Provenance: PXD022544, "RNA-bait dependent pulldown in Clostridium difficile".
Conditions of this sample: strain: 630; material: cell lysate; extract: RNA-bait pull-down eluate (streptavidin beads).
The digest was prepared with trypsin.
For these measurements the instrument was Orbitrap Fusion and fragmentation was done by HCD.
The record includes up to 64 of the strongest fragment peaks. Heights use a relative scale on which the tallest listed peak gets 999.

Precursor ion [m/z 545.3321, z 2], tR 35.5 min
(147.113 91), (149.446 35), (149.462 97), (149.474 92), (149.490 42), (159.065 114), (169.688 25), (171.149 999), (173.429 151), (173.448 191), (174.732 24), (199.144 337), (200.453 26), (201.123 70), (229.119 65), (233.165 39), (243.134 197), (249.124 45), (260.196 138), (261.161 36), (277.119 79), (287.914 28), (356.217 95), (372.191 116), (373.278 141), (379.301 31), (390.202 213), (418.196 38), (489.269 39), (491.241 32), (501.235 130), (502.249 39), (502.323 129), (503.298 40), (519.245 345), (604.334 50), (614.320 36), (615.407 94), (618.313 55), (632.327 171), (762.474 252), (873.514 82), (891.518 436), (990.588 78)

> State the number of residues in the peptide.
It contains 9 residues.

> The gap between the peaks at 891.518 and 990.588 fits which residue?
Gap: 99.070 | Match: valine (V) | Residue mass: 99.068

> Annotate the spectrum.
147.113: y1
171.149: a2
199.144: b2
201.123: int VE-CO
229.119: int VE
233.165: int FL-CO
243.134: int LE
249.124: int EF-CO
260.196: y2
261.161: int FL
277.119: int EF
356.217: int LEI
372.191: int EFL-H2O
373.278: y3
390.202: int EFL
489.269: int VEFL
502.323: y4
519.245: int EFLE
615.407: y5
762.474: y6
873.514: y7-H2O
891.518: y7
990.588: y8

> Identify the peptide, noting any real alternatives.
VVEFLEIIK (confident)

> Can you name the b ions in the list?
b2.

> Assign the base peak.
Ion: a2. m/z: 171.149. Corresponds to the first 2 residues (VV), charge 1+, minus CO.

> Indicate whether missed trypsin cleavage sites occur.
None were missed.

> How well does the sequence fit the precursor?
The calculated value is m/z 545.3314, and the resulting error is +1.4 ppm.